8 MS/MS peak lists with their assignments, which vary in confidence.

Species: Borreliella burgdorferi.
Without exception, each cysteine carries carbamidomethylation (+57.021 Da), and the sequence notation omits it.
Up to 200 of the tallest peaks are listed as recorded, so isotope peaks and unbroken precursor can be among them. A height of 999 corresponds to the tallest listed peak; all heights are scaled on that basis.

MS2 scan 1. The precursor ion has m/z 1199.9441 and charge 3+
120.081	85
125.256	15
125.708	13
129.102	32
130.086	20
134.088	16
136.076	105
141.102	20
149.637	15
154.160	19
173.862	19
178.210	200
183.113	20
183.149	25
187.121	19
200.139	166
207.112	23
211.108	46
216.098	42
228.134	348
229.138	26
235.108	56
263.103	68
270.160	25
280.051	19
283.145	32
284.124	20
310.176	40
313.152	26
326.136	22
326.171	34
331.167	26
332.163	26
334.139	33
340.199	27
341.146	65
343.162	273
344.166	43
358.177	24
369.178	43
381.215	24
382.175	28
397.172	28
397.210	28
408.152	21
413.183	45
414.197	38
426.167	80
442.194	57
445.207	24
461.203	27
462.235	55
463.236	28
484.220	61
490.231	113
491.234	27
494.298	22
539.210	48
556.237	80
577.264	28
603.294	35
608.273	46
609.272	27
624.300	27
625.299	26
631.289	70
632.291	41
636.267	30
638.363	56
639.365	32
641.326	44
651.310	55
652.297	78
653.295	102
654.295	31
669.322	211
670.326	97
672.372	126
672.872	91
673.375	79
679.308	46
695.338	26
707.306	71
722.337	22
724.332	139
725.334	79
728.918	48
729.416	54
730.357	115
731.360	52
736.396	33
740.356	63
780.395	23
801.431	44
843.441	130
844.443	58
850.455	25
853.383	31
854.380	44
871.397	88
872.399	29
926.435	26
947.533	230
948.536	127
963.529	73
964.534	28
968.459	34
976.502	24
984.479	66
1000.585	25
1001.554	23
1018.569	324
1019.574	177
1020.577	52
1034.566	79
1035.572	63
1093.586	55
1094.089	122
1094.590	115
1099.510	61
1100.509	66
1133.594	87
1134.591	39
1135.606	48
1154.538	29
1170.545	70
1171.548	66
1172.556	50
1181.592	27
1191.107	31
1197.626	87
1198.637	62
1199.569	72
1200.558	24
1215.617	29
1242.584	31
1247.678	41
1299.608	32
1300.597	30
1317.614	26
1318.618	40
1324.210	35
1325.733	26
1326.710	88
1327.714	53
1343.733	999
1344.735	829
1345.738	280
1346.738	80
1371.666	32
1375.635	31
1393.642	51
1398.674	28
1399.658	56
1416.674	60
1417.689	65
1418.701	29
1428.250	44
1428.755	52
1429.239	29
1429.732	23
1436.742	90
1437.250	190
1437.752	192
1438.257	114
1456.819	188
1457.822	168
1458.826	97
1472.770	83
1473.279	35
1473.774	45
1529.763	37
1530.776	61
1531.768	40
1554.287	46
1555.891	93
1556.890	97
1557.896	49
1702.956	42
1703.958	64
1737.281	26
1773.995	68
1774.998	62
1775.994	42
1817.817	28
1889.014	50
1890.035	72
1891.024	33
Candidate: no reliable match
Observed mass: 3596.810 Da

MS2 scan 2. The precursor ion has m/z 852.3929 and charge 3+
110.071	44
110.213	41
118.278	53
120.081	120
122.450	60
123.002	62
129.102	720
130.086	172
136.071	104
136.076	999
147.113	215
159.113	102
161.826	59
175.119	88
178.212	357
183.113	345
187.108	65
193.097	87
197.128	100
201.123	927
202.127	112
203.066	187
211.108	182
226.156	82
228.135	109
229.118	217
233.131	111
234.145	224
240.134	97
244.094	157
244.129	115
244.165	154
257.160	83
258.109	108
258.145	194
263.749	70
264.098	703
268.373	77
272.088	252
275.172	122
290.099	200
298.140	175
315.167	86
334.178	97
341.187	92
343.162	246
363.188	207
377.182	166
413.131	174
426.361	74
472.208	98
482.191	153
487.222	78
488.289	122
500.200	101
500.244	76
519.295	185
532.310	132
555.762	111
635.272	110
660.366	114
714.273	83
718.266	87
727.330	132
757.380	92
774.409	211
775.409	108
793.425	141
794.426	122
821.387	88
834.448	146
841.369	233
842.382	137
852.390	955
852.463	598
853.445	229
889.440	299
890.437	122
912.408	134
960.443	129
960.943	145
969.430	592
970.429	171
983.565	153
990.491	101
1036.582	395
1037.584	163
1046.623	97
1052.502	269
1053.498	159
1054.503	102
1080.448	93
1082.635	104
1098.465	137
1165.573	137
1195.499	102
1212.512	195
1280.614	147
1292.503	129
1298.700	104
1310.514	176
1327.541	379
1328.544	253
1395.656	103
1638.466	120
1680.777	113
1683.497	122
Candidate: EVSDSVQEDGLN[+0.9840]DLYN[+0.9840]NQEKQK at M+1
Est. probability: 0.80
Alternatives: EVSDSVQEDGLNDLYN[+0.9840]NQEKQK at M+2, probability 0.15
Observed mass: 2554.157 Da (M+1 peak)
Assigned peaks for the leading candidate: 136.076 [immonium Y]; 201.123 [a2]; 129.102 [y1-H2O]; 969.430 [y16++]; 889.440 [y7]; 1052.502 [y8]; 272.088 [int(SDS-H2O)]; 229.118 [b2]; 147.113 [y1]; 774.409 [y6]; 290.099 [int(SDS)]; 258.145 [y2-NH3]; 211.108 [b2-H2O]; 298.140 [b3-H2O]; 130.086 [y1-NH3]; 1053.498 [y8 iso1]; 1280.614 [y10]; 960.943 [y16-H2O++ iso1]; 1165.573 [y9]; 532.310 [y4]; 727.330 [b7-H2O]; 960.443 [y16-H2O++]; 890.437 [y7 iso1]; 275.172 [y2]; 660.366 [y5]; 1680.777 [y14]; 202.127 [a2 iso1]; 775.409 [y6 iso1]; 1395.656 [y11]; 1054.503 [y8 iso2]; 500.200 [b5-H2O]; 472.208 [int(VQED)]; 757.380 [y6-NH3]; 315.167 [int(SVQ)]; 257.160 [y2-H2O]; 500.244 [int(NQEK)]

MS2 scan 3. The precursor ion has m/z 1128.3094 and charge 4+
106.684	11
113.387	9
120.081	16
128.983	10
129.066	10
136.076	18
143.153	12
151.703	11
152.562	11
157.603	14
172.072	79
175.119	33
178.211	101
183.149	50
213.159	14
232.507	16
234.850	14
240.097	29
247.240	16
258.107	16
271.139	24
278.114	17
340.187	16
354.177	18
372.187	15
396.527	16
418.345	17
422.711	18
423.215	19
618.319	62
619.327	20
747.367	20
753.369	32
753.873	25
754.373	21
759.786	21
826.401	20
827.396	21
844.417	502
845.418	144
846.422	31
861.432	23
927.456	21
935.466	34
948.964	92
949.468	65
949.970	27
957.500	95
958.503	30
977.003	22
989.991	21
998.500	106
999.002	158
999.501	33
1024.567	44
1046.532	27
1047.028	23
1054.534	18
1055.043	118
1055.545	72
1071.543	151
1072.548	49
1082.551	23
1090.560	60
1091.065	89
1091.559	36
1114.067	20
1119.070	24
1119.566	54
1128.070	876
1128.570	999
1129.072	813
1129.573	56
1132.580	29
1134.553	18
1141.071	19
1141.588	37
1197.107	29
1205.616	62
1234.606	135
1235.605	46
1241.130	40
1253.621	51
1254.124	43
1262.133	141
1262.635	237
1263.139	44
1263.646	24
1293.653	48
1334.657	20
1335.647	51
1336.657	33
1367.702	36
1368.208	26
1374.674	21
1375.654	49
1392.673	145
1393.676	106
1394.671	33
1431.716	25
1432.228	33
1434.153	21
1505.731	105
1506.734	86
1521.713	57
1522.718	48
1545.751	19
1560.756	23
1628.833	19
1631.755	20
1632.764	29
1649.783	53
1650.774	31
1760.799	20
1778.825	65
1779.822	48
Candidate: no peptide assigned
Observed mass: 4509.208 Da

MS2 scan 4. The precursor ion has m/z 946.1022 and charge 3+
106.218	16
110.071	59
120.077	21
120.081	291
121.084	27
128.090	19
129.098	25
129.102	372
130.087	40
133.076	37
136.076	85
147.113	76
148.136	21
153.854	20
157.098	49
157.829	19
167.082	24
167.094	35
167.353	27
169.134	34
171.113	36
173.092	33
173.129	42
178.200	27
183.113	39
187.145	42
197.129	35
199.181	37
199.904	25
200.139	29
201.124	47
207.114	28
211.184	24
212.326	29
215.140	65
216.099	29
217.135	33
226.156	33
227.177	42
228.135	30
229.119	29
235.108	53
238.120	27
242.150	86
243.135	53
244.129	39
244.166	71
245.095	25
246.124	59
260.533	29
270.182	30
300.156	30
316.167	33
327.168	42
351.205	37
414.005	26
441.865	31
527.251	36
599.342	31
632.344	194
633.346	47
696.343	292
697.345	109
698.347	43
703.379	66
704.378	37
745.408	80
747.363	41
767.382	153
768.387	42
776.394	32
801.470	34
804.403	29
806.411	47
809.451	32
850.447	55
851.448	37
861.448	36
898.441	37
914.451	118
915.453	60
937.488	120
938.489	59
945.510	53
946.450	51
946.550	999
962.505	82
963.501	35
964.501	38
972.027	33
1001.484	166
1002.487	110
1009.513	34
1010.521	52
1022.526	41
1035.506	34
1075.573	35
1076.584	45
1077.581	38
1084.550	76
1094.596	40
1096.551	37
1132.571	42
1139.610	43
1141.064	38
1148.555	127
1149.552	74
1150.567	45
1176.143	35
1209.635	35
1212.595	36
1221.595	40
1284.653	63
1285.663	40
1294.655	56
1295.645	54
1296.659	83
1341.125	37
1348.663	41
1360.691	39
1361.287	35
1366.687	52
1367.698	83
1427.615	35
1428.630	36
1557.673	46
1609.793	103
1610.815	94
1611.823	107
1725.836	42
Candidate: unidentified
Observed mass: 2835.285 Da

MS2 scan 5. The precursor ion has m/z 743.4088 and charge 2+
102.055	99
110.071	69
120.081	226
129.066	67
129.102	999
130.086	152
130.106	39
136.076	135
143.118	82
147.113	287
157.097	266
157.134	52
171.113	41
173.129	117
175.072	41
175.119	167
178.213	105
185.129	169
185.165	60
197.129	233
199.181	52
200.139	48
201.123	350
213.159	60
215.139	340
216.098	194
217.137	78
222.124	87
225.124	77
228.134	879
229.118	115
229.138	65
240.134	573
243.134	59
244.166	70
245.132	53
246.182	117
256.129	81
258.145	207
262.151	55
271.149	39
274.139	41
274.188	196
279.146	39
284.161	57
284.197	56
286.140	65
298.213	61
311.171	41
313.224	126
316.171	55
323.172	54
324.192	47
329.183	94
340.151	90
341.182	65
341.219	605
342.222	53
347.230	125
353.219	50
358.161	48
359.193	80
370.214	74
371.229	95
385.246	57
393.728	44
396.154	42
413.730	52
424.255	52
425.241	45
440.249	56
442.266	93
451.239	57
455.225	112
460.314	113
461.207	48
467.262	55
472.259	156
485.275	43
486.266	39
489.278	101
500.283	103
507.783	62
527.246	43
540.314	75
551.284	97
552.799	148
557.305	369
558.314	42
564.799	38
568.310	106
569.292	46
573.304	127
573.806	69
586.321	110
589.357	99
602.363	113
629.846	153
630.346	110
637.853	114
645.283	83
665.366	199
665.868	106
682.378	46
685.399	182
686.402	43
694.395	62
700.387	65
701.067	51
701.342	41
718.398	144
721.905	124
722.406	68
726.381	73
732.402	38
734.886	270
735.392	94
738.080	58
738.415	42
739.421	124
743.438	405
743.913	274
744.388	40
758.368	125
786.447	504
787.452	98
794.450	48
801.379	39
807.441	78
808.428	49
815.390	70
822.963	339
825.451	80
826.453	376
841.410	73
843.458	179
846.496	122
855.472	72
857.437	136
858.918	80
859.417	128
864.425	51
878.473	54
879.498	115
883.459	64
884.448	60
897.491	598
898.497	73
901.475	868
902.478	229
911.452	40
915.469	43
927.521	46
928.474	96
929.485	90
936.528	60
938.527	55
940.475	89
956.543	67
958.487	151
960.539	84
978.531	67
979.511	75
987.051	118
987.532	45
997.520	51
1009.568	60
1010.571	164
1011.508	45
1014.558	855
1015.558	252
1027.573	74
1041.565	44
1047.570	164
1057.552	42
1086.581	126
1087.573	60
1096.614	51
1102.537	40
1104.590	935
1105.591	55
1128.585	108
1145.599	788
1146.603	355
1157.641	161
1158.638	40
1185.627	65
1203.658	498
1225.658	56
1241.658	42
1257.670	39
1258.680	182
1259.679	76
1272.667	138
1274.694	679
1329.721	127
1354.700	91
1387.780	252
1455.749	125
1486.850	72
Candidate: [+42.0106]-IALMIDTKGPEVR at M+1
Est. probability: 0.90
Alternatives: none found
Modified residues: acetylation on the N-terminus | Matched intensity: 24% | Observed mass: 1484.803 Da (M+1 peak)
Assigned peaks: 901.475 [y8]; 1014.558 [y9]; 1145.599 [y10]; 786.447 [y7]; 557.305 [y5]; 1146.603 [y10 iso1]; 1015.558 [y9 iso1]; 902.478 [y8 iso1]; 665.366 [y12++]; 274.188 [y2]; 685.399 [y6]; 1258.680 [y11]; 175.119 [y1]; 629.846 [y11++]; 1329.721 [y12]; 573.304 [y10++]; 630.346 [y11++ iso1]; 665.868 [y12++ iso1]; 500.283 [y4]; 102.055 [immonium E]; 787.452 [y7 iso1]; 1259.679 [y11 iso1]; 573.806 [y10++ iso1]; 883.459 [y8-H2O]; 507.783 [y9++]; 884.448 [y8-NH3]; 451.239 [y8++]; 316.171 [int(ALM)]; 461.207 [int(MIDT)]; 393.728 [y7++]; 686.402 [y6 iso1]; 558.314 [y5 iso1]; 1241.658 [y11-NH3]

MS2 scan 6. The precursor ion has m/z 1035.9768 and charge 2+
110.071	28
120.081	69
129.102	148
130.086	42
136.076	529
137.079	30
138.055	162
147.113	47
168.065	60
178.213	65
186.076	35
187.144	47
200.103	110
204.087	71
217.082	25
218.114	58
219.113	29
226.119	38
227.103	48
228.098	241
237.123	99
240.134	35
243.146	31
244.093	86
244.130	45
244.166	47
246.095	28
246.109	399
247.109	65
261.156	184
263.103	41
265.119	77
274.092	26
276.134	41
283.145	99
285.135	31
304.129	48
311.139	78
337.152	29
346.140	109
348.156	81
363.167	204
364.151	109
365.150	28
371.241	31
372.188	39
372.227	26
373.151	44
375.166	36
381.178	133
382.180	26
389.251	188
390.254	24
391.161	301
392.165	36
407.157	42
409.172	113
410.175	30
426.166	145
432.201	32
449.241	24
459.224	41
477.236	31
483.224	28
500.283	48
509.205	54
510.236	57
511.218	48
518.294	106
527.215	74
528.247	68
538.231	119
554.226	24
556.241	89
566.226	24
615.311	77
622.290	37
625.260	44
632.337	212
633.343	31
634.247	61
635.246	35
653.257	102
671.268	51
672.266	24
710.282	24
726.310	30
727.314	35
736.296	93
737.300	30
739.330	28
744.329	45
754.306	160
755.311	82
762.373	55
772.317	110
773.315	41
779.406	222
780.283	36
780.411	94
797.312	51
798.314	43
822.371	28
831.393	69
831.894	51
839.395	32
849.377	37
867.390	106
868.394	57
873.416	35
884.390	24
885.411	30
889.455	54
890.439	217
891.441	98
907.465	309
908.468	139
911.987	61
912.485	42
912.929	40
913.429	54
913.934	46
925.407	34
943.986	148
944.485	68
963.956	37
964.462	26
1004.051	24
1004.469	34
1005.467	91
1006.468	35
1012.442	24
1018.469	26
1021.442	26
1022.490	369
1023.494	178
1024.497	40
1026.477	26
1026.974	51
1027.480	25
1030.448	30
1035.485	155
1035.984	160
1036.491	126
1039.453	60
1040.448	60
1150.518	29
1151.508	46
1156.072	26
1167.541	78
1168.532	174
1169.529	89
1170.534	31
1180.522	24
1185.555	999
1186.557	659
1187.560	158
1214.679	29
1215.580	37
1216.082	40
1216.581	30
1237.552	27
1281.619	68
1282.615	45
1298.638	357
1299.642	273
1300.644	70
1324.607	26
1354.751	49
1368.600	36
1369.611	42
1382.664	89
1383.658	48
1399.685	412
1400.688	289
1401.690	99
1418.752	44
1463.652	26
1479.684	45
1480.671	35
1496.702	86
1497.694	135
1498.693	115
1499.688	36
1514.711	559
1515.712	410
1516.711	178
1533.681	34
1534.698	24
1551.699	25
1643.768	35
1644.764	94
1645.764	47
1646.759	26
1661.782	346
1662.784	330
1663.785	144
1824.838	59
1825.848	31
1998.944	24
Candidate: SGTYFDTIYN[+0.9840]QFNEKNK at M+1
Est. probability: 0.99
Alternatives: none found
Modified residues: deamidation on N10 | Matched intensity: 80% | Observed mass: 2069.939 Da (M+1 peak)
Assigned peaks: 1185.555 [y9]; 1186.557 [y9 iso1]; 1514.711 [y12]; 136.076 [immonium Y]; 1399.685 [y11]; 1515.712 [y12 iso1]; 246.109 [b3]; 1022.490 [y8]; 1298.638 [y10]; 1661.782 [y13]; 1662.784 [y13 iso1]; 907.465 [y7]; 391.161 [b4-H2O]; 1400.688 [y11 iso1]; 1299.642 [y10 iso1]; 228.098 [b3-H2O]; 779.406 [y6]; 890.439 [y7-NH3]; 632.337 [y5]; 389.251 [y3]; 261.156 [y2]; 1023.494 [y8 iso1]; 1516.711 [y12 iso2]; 1168.532 [y9-NH3]; 1035.984 [precursor++ iso1]; 754.306 [b7-H2O]; 1187.560 [y9 iso2]; 1035.485 [precursor++]; 129.102 [y1-H2O]; 426.166 [int(YFD)]; 1663.785 [y13 iso2]; 908.468 [y7 iso1]; 1497.694 [y12-NH3]; 381.178 [a4]; 1036.491 [precursor++ iso2]; 538.231 [b5-H2O]; 1498.693 [y12-NH3 iso1]; 409.172 [b4]; 772.317 [b7]; 364.151 [int(FDT)]; 346.140 [int(FDT-H2O)]; 867.390 [b8-H2O]; 518.294 [y4]; 653.257 [b6-H2O]; 237.123 [int(TY-CO)]; 283.145 [int(YF-CO)]; 1401.690 [y11 iso2]; 891.441 [y7-NH3 iso1]; 1644.764 [y13-NH3]; 780.411 [y6 iso1]; 1005.467 [y8-NH3]; 556.241 [b5]; 1169.529 [y9-NH3 iso1]; 1382.664 [y11-NH3]; 244.093 [int(N[+0.9840]Q)]; 1496.702 [y12-H2O]; 755.311 [b7-H2O iso1]; 311.139 [int(YF)]; 1167.541 [y9-H2O]; 265.119 [int(TY)]; 615.311 [y5-NH3]; 527.215 [int(TYFD)]; 1300.644 [y10 iso2]; 120.081 [immonium F]; 831.393 [y13++]; 1281.619 [y10-NH3]; 528.247 [a5]; 247.109 [int(TY-H2O)]; 1824.838 [y14]; 218.114 [a3]; 868.394 [b8-H2O iso1]; 762.373 [y6-NH3]; 889.455 [y7-H2O]; 913.429 [y14++ iso1]; 1026.974 [precursor-H2O++ iso1]; 671.268 [b6]; 831.894 [y13++ iso1]; 500.283 [y4-H2O]; 1383.658 [y11-NH3 iso1]; 147.113 [y1]; 1645.764 [y13-NH3 iso1]; 913.934 [y14++ iso2]; 244.130 [y2-NH3]; 744.329 [a7]; 1282.615 [y10-NH3 iso1]; 130.086 [y1-NH3]; 407.157 [int(YN[+0.9840]Q)]; 263.103 [int(FD)]; 773.315 [b7 iso1]; 276.134 [int(QF)]; 1024.497 [y8 iso2]; 912.929 [y14++]; 372.188 [int(NEK)]; 1499.688 [y12-NH3 iso2]; 392.165 [b4-H2O iso1]; 1643.768 [y13-H2O]; 1006.468 [y8-NH3 iso1]; 243.146 [y2-H2O]; 633.343 [y5 iso1]; 1825.848 [y14 iso1]; 1170.534 [y9-NH3 iso2]; 477.236 [int(FDTI)]; 371.241 [y3-H2O]; 1030.448 [b9-H2O]; 410.175 [b4 iso1]; 137.079 [immonium Y iso1]; 365.150 [int(FDT) iso1]; 382.180 [a4 iso1]; 372.227 [y3-NH3]; 1026.477 [precursor-H2O++]; 1646.759 [y13-NH3 iso2]; 1027.480 [precursor-H2O++ iso2]; 217.082 [int(DT)]; 672.266 [b6 iso1]; 554.226 [int(YN[+0.9840]QF)]; 390.254 [y3 iso1]

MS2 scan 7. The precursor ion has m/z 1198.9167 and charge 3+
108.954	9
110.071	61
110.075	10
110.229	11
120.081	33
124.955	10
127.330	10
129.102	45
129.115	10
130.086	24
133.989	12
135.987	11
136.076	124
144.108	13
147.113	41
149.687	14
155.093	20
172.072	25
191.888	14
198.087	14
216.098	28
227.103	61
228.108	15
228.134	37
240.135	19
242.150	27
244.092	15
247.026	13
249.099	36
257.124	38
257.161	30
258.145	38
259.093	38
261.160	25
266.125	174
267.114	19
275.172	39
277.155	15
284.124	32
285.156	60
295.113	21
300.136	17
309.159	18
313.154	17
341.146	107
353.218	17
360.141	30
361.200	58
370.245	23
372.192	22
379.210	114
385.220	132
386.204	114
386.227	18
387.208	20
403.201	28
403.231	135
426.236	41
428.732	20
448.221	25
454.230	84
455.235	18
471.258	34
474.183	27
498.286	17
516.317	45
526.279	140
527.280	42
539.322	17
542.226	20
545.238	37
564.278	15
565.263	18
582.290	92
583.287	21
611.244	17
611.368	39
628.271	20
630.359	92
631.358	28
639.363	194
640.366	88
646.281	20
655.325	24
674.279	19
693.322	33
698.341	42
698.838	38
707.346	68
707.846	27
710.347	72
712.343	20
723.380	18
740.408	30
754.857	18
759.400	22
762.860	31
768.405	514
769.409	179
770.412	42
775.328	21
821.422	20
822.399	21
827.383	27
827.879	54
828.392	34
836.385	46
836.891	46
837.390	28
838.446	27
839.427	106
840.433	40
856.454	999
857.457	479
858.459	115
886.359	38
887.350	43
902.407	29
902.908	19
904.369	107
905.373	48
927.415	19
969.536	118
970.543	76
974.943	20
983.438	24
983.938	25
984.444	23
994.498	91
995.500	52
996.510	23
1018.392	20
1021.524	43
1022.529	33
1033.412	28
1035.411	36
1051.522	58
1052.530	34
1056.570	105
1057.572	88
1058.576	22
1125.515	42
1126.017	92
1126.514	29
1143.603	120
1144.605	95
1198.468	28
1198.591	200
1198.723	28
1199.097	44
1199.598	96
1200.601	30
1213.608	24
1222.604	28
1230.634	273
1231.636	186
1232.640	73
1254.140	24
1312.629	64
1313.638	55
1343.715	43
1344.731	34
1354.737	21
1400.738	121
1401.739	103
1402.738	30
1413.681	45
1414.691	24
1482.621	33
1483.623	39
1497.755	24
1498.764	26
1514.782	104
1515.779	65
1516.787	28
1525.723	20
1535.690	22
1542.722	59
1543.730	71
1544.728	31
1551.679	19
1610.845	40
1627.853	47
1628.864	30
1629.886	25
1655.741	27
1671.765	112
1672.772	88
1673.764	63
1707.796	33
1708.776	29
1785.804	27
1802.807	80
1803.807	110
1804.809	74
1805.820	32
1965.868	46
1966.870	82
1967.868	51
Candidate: no peptide assigned
Observed mass: 3593.728 Da

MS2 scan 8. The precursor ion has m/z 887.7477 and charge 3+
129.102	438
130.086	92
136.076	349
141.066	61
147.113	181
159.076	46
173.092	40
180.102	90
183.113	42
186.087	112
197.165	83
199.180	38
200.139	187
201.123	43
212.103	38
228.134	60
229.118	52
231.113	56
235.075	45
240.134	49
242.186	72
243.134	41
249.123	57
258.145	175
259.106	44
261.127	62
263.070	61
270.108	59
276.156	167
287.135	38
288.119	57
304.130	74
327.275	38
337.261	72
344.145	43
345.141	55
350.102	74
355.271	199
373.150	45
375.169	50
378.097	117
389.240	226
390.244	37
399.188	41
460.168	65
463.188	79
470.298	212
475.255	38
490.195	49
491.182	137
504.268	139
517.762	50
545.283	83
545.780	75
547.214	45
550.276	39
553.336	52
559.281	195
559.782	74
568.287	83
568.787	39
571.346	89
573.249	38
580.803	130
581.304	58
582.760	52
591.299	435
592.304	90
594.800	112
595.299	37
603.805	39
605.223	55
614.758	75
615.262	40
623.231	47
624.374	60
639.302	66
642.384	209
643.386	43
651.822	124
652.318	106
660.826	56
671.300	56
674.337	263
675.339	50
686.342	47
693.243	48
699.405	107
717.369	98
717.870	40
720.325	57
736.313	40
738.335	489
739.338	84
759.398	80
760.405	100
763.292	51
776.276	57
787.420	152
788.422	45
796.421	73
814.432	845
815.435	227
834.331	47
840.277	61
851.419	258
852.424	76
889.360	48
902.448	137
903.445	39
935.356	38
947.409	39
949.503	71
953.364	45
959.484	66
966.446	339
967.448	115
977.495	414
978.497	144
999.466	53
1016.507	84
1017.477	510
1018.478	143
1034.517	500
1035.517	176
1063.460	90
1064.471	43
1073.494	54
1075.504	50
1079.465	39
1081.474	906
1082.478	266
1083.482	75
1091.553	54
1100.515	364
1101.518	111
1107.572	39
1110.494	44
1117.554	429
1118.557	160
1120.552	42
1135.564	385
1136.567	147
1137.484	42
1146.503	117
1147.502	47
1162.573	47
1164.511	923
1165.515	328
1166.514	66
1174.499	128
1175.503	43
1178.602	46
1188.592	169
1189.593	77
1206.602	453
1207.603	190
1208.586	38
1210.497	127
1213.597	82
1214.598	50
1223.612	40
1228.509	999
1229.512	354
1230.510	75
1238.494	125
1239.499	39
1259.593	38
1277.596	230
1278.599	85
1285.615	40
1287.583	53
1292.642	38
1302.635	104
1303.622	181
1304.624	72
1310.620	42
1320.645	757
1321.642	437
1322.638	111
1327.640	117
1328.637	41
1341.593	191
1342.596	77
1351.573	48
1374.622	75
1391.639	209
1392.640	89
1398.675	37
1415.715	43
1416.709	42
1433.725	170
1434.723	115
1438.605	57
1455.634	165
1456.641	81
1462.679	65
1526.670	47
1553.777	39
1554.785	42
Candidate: KLIDTAGDYGTANIM[+15.9949]DDIM[+15.9949]SDLEK
Est. probability: 0.99
Alternatives: none found
Modified residues: oxidation on M15 and oxidation on M19 | Matched intensity: 83% | Observed mass: 2660.221 Da
Assigned peaks: 1228.509 [y10]; 1164.511 [y10-CH4SO]; 1081.474 [y9]; 814.432 [b8]; 1320.645 [b13]; 1017.477 [y9-CH4SO]; 1034.517 [b10]; 738.335 [y6]; 1206.602 [b12]; 129.102 [y1-H2O]; 1321.642 [b13 iso1]; 591.299 [y5]; 1117.554 [b11-H2O]; 977.495 [b9]; 1135.564 [b11]; 1229.512 [y10 iso1]; 136.076 [immonium Y]; 966.446 [y8]; 1165.515 [y10-CH4SO iso1]; 1082.478 [y9 iso1]; 674.337 [y6-CH4SO]; 851.419 [y7]; 1277.596 [y11-CH4SO]; 815.435 [b8 iso1]; 389.240 [y3]; 470.298 [b4]; 642.384 [b6]; 1391.639 [y12-CH4SO]; 355.271 [b3]; 559.281 [b11-H2O++]; 1341.593 [y11]; 1207.603 [b12 iso1]; 200.139 [int(NI-CO)]; 147.113 [y1]; 1303.622 [b13-NH3]; 1035.517 [b10 iso1]; 258.145 [y2-H2O]; 1433.725 [b14]; 1188.592 [b12-H2O]; 276.156 [y2]; 1455.634 [y12]; 1118.557 [b11-H2O iso1]; 787.420 [y7-CH4SO]; 1136.567 [b11 iso1]; 978.497 [b9 iso1]; 1018.478 [y9-CH4SO iso1]; 504.268 [y4]; 902.448 [y8-CH4SO]; 491.182 [int(IM[+15.9949]DD)]; 651.822 [b13-H2O++]; 378.097 [int(M[+15.9949]DD)]; 1434.723 [b14 iso1]; 967.448 [y8 iso1]; 186.087 [int(AN)]; 594.800 [b12-H2O++]; 1322.638 [b13 iso2]; 699.405 [b7]; 652.318 [b13-H2O++ iso1]; 1302.635 [b13-H2O]; 717.369 [b14++]; 130.086 [y1-NH3]; 1063.460 [y9-H2O]; 592.304 [y5 iso1]; 571.346 [b5]; 1392.640 [y12-CH4SO iso1]; 1278.599 [y11-CH4SO iso1]; 739.338 [y6 iso1]; 1016.507 [b10-H2O]; 568.287 [b11++]; 1456.641 [y12 iso1]; 463.188 [int(DIM[+15.9949]S)]; 1342.596 [y11 iso1]; 1189.593 [b12-H2O iso1]; 852.424 [y7 iso1]; 614.758 [y10++]; 1230.510 [y10 iso2]; 1083.482 [y9 iso2]; 559.782 [b11-H2O++ iso1]; 350.102 [int(M[+15.9949]SD)]; 796.421 [b8-H2O]; 337.261 [b3-H2O]; 1304.624 [b13-NH3 iso1]; 242.186 [b2]; 949.503 [a9]; 1166.514 [y10-CH4SO iso2]; 959.484 [b9-H2O]; 639.302 [y11-CH4SO++]; 1462.679 [y13-CH4SO]; 261.127 [int(IM[+15.9949])]; 263.070 [int(M[+15.9949]D)]; 141.066 [int(GT-H2O)]; 228.134 [int(NI)]; 624.374 [b6-H2O]; 270.108 [int(DTA-H2O)]; 1438.605 [y12-NH3]; 288.119 [int(DTA)]; 720.325 [y6-H2O]; 660.826 [b13++]; 671.300 [y11++]; 345.141 [int(DTAG)]; 553.336 [b5-H2O]; 582.760 [y10-CH4SO++]; 229.118 [int(ID)]; 517.762 [b10++]; 675.339 [y6-CH4SO iso1]; 375.169 [int(NIM[+15.9949])]; 490.195 [int(NIM[+15.9949]D)]; 1526.670 [y13]; 1178.602 [a12]; 159.076 [int(GT)]; 235.075 [int(M[+15.9949]S)]; 788.422 [y7-CH4SO iso1]; 643.386 [b6 iso1]; 201.123 [int(ID-CO)]; 1064.471 [y9-H2O iso1]; 344.145 [int(DDI)]; 1415.715 [b14-H2O]; 1416.709 [b14-H2O iso1]; 243.134 [int(LE)]; 615.262 [y10++ iso1]; 717.870 [b14++ iso1]; 173.092 [int(TA)]; 568.787 [b11++ iso1]; 1107.572 [a11]; 903.445 [y8-CH4SO iso1]; 603.805 [b12++]; 1208.586 [b12 iso2]; 287.135 [int(TAN)]; 1292.642 [a13]; 327.275 [a3]; 390.244 [y3 iso1]; 595.299 [b12-H2O++ iso1]